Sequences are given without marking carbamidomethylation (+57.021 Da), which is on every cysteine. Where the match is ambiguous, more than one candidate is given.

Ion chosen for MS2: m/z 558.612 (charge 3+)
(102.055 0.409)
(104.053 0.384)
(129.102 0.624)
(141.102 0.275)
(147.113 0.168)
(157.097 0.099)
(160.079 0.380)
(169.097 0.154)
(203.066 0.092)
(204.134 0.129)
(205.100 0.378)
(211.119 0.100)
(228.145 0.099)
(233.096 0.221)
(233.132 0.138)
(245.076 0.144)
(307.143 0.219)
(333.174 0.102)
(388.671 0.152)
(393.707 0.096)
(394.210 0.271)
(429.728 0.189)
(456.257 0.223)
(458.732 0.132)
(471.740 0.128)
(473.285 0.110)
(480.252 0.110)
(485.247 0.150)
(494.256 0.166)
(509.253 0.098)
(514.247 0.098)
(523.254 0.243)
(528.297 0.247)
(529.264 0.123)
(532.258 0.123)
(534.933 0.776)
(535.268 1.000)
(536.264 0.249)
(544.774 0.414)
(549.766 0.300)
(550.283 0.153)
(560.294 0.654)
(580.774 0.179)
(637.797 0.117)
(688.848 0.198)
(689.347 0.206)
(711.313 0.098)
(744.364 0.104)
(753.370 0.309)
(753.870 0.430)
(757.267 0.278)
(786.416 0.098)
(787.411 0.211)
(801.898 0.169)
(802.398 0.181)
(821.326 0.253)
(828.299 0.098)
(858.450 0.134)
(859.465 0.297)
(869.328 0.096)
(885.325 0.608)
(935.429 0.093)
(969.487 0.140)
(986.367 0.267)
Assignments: y1 +K (147.11) | y2 +G (204.13) | y3 +E (333.17) | y8 (935.43) | y12++ (688.85) | y13++ +E (753.37) | y14++ +P (801.90) | y14+++ (534.93) | b2 +AP (169.10) | b10++ (549.77) | y1-H2O (129.10) | y13-H2O++ (744.36) | a2 (141.10) | imm. E (102.06) | y14+++ isotope (535.27) | y12++ isotope (689.35) | y13++ isotope (753.87) | y14++ isotope (802.40)
Best candidate: APEDVVKEETKDEGK [almost certain, 99%]
Theoretical neutral mass: 1672.8156 Da
Cleavages seen: 8 of 14
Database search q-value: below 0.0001
Precursor neutral mass: 1672.814 Da
Probable co-eluting peptide: MTGAGM[Oxidation]MDCK, 2+, precursor 559.21. Ions: b2 (233.10) | y2 (307.14) | y6 (757.27) | y7 (828.30) | y8 (885.33) | y9 (986.37)

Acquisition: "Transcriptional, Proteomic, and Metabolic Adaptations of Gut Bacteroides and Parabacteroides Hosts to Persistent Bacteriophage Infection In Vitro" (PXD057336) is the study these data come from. The digesting enzyme was trypsin. Mass spectrometer Orbitrap Exploris 480, fragmentation HCD.